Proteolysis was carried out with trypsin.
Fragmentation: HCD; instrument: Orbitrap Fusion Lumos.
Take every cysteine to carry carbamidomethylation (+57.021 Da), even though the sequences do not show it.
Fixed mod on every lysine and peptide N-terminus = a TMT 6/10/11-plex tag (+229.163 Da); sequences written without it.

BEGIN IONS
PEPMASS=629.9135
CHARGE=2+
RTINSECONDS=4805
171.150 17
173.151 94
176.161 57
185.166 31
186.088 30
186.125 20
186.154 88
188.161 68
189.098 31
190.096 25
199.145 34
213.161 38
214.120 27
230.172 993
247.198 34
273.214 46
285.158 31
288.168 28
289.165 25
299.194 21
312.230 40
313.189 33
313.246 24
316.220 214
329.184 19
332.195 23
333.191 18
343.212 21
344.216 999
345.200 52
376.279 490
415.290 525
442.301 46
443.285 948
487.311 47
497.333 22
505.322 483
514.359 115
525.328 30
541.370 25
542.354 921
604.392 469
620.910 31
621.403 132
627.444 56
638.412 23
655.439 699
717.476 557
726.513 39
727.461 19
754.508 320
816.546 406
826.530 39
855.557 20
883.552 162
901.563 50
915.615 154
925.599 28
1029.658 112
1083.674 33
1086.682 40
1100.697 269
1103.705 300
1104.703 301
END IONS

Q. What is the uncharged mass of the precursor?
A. The expression (m/z − 1.00728) × 2 evaluates to 1257.812 Da.

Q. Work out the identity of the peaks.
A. int. VV-28 171.150; int. VL-28 185.166; int. VV 199.145; int. VL 213.161; intact tag 230.172; int. VVL 312.230; a1 316.220; b1 344.216; y1 376.279; a2 415.290; b2 443.285; y2-18 487.311; y2 505.322; a3 514.359; b3-17 525.328; b3 542.354; y3 604.392; precursor-18^2 620.910; precursor-17^2 621.403; a4 627.444; b4-17 638.412; b4 655.439; y4 717.476; a5 726.513; b5 754.508; y5 816.546; a6 855.557; b6 883.552; y6 915.615

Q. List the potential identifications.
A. NVVLVEK
Confidence: 0.99
Other possibilities: none

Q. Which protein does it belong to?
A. Urocanate reductase (Dhaf_4309, B8FUP4), residues 68 to 74.

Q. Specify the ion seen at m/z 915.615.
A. For m/z 915.615, the assignment is y6: the last 6 residues (VVLVEK), charge 1+.